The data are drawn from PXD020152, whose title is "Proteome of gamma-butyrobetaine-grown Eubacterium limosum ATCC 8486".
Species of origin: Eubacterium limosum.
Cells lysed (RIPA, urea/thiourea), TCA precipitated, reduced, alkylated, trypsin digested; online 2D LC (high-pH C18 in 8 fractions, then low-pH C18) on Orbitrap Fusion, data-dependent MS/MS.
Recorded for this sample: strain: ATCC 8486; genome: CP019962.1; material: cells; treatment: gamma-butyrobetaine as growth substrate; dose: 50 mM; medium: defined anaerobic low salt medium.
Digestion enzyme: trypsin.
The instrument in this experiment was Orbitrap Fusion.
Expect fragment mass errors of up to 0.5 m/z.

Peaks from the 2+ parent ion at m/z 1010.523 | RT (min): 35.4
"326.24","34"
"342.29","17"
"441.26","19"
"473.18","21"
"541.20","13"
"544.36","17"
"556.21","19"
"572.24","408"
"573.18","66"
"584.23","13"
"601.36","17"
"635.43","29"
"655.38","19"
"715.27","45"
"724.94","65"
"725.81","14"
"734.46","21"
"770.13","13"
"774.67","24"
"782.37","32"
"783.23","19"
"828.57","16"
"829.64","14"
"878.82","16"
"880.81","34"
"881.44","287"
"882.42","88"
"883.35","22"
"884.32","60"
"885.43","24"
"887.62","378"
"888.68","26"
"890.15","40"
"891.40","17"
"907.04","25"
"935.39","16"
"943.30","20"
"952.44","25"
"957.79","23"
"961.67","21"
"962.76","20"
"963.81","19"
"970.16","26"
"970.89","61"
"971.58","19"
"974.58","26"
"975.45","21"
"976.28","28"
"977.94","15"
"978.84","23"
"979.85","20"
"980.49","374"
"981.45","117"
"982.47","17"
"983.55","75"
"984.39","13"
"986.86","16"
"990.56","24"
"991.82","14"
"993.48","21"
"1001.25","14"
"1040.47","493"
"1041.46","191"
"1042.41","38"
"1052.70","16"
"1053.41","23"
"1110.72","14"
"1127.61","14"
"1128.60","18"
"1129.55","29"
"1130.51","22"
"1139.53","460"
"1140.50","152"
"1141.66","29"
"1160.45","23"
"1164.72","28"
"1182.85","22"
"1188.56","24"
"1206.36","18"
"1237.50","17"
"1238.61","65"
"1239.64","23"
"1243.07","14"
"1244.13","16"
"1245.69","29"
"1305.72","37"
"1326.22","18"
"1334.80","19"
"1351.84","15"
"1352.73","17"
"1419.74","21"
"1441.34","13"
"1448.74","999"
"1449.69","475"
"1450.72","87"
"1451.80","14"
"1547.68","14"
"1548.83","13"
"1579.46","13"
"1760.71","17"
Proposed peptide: MDPEVPLVVPEVNPEDLK (99%)
Formula: C90H146N20O30S; Backbone bonds with an ion: 9 of 17; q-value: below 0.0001; From protein: Aspartate-semialdehyde dehydrogenase (asd, A0ABT5UM82); Protein's organism: Eubacterium limosum; Precursor neutral mass: 2019.031 Da; Residues the ladder does not order: M1-D2, P3-E4, P6-L7, E11-V12, P14-K18
Annotated peaks:
* 715.27 = y6
* 943.30 = y8 +EV
* 1040.47 = y9 +P
* 1139.53 = y10 +V
* 1238.61 = y11 +V
* 1448.74 = y13 +PL
* 724.94 = y13^2+
* 887.62 = y16^2+ +PEV
* 473.18 = b4
* 572.24 = b5 +V
* 782.37 = b7 +PL
* 881.44 = b8 +V
* 980.49 = b9 +V
* 1305.72 = b12 +PEV
* 1419.74 = b13 +N
* 1188.56 = b11-18
* 952.44 = a9
* 573.18 = b5 M+1
* 783.23 = b7 M+1
* 882.42 = b8 M+1
* 981.45 = b9 M+1
* 1041.46 = y9 M+1
* 1140.50 = y10 M+1
* 1239.64 = y11 M+1
* 1449.69 = y13 M+1